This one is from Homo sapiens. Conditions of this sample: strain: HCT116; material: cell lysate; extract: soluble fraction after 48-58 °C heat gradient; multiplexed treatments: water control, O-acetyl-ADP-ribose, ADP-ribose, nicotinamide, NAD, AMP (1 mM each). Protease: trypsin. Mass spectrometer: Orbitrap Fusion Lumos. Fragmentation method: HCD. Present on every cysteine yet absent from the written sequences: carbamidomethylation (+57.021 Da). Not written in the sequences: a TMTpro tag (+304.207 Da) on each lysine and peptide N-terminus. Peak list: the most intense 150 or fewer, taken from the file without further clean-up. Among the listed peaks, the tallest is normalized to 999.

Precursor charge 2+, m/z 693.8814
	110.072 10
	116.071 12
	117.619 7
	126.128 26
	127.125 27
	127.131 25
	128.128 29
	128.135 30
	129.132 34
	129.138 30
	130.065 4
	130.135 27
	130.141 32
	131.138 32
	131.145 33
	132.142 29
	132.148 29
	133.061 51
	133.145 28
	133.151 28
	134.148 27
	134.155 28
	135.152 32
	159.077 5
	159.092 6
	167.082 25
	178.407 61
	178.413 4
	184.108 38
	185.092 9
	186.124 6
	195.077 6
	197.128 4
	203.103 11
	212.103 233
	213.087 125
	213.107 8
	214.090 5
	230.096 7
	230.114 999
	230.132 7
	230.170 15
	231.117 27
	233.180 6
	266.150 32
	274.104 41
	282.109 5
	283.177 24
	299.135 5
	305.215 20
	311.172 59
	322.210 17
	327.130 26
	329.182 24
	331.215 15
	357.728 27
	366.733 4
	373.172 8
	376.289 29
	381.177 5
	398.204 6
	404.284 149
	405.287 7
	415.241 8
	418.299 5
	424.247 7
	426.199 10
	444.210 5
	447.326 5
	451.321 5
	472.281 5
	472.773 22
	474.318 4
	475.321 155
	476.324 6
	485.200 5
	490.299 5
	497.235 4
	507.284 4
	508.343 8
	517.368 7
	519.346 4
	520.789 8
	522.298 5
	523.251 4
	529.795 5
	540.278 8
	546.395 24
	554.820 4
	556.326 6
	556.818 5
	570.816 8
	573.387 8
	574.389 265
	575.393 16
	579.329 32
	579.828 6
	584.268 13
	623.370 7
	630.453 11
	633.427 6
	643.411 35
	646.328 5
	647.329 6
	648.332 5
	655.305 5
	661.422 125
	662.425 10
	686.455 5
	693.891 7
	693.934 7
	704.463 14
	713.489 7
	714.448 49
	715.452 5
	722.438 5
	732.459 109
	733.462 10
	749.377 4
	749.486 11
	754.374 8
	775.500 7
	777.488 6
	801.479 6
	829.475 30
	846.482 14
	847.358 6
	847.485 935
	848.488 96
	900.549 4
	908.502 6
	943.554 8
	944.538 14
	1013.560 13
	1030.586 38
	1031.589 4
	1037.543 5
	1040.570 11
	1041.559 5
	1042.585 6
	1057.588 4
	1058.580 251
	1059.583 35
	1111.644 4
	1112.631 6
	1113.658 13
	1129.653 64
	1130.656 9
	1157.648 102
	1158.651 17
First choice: VAVSADPNVPN
Probability correct: 0.99
Elemental formula: C54[13C]7H100N14[15N]2O20
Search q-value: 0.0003
Protein match: Rho GDP-dissociation inhibitor 1 (ARHGDIA, P52565)
Precursor neutral mass: 1385.748 Da
Peak assignments: y2 230.11 | y3 329.18 | y5 540.28 | y6 655.31 | b1 404.28 | b2 475.32 | b3 574.39 | b4 661.42 | b5 732.46 | b6 847.49 | b7 944.54 | b8 1058.58 | b9 1157.65 | y2-H2O 212.10 | y2-NH3 213.09 | y3-H2O 311.17 | y4-NH3 426.20 | y5-NH3 523.25 | b4-H2O 643.41 | b5-H2O 714.45 | b6-H2O 829.48 | b8-H2O 1040.57 | b8-NH3 1041.56 | a1 376.29 | a2 447.33 | a3 546.40 | a4 633.43 | a5 704.46 | a8 1030.59 | a9 1129.65 | SA internal 159.08 | VP internal 197.13 | SAD internal 274.10 | DPN internal 327.13 | VSAD internal 373.17 | cleaved tag 305.22 | reporter 126.13 | reporter 127.13 | reporter 127.13 | reporter 128.13 | reporter 128.14 | reporter 129.13 | reporter 129.14 | reporter 130.14 | reporter 130.14 | reporter 131.14 | reporter 131.15 | reporter 132.14 | reporter 132.15 | reporter 133.15 | reporter 133.15 | reporter 134.15 | reporter 134.16 | reporter 135.15 | y2-H2O 13C 213.11 | y2-NH3 13C 214.09 | y2 13C 231.12 | b1 13C 405.29 | b2 13C 476.32 | b3 13C 575.39 | b4 13C 662.43 | b5-H2O 13C 715.45 | b5 13C 733.46 | b6 13C 848.49 | a8 13C 1031.59 | b8 13C 1059.58 | a9 13C 1130.66 | b9 13C 1158.65